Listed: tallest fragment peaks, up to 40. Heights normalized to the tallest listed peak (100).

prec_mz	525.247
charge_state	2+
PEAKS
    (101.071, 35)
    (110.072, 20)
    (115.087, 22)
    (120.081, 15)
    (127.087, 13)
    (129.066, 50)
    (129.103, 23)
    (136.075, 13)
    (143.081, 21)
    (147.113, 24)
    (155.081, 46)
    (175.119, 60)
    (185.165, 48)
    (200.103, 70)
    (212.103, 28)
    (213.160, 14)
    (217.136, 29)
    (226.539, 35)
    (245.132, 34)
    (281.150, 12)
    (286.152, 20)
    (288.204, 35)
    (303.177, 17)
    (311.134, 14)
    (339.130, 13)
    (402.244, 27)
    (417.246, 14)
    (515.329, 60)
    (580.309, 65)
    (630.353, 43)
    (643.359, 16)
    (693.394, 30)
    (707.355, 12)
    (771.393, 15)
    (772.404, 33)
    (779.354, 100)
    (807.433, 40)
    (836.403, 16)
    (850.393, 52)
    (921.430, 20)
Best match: GAAAC(+45.99)DLVQR
Match confidence: almost certain
Other possibilities: n/a
Mods: methylthio (MMTS) blocking on C5; Molecular formula: C41H72N14O14S2; Share of listed intensity explained: 53%; Backbone bonds with an ion: 8 of 9; Protein match: Aldehyde dehydrogenase family 16 member A1 (ALDH16A1, Q8IZ83); Protein positions: 346-355; Observed mass: 1048.479 Da; Residues whose order the peaks leave open: G1-A2
What each peak is: 779.354 = y6+, 200.103 = b3+, 515.329 = y4+, 175.119 = y1+, 850.393 = y7+, 129.066 = b2+, 185.165 = int. LV-CO, 630.353 = y5+, 101.071 = a2+, 402.244 = y3+, 115.087 = int. AA-CO, 143.081 = int. AA, 921.430 = y8+, 286.152 = y2-NH3+, 303.177 = y2+, 213.160 = int. LV

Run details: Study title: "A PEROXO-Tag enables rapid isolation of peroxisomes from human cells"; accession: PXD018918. The sample derives from Homo sapiens. The study introduces a peroxisome-targeted 3XHA epitope tag (PEROXO-Tag) and an anti-HA immunoprecipitation workflow for rapid isolation of peroxisomes from HEK293T cells, characterised by proteomics. Experimental condition: strain: HEK293T; material: whole-cell lysate; extract: none (whole-cell digest); pool: Control-PEROXO and HA-PEROXO cells combined, high pH fractionated. The digesting enzyme was trypsin. The instrument used was Q Exactive HF-X.